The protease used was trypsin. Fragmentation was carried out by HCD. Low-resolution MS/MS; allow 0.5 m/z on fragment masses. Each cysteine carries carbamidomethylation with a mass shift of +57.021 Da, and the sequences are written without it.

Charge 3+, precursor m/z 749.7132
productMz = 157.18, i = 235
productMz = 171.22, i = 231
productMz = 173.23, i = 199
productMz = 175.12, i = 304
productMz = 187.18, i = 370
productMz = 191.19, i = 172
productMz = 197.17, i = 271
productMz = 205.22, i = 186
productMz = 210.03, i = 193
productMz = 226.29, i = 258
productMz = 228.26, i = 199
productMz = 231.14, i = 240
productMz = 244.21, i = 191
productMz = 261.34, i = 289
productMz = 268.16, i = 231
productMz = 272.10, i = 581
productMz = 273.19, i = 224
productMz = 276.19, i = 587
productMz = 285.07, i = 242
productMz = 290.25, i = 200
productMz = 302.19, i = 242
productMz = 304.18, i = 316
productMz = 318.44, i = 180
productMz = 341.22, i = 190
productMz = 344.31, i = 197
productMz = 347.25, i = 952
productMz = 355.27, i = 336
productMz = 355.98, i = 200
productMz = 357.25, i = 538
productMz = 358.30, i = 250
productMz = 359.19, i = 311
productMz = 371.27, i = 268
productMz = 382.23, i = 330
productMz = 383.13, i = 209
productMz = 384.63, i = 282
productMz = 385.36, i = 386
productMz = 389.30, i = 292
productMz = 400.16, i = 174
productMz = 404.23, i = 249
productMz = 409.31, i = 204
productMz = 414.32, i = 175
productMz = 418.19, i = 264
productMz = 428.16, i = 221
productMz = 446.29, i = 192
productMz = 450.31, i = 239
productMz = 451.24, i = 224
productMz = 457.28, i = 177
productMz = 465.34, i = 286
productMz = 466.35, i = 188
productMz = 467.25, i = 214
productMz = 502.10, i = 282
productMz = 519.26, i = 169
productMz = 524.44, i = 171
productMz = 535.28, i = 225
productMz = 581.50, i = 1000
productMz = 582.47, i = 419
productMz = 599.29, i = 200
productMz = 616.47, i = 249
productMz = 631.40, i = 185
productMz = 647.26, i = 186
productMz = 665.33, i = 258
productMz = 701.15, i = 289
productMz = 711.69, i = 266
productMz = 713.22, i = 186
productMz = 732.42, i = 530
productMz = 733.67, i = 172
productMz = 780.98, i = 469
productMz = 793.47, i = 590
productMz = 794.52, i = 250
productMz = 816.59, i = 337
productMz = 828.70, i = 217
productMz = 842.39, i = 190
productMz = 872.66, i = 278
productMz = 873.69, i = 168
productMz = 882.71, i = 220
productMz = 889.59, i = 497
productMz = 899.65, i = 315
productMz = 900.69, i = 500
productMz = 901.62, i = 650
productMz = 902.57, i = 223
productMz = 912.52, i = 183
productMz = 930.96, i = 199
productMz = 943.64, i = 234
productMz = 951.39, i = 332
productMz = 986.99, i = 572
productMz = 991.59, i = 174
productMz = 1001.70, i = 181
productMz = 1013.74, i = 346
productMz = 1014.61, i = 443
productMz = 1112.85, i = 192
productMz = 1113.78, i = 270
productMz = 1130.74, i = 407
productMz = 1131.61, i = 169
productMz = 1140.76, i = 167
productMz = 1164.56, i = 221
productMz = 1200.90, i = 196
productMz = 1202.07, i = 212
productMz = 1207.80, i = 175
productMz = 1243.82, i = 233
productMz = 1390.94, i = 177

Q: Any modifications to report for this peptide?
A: Yes. To report: oxidation on M3.

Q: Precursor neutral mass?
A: A neutral mass of 2246.118 Da follows from (m/z − 1.00728) × 3.

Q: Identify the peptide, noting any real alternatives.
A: {"AGM(ox)AVGLAGLFIEAHPDPEHAK": 0.99}

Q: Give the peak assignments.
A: b3 = 276.19, b4 = 347.25, y3 = 355.27, b5 = 446.29, y5 = 581.50, y5 13C = 582.47, b7 = 616.47, y14²⁺ = 780.98, y7 = 793.47, y7 13C = 794.52, y15²⁺ = 816.59, b18²⁺ = 882.71, y17²⁺ = 901.62, y8-H2O = 912.52, y18²⁺ = 951.39, y19²⁺ = 986.99, y9 = 1001.70, y10 = 1130.74, y10 13C = 1131.61, y11 = 1243.82

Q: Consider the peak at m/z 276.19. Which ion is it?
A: The ion observed at m/z 276.19 is b3. It represents the first 3 residues (AGM), charge 1+.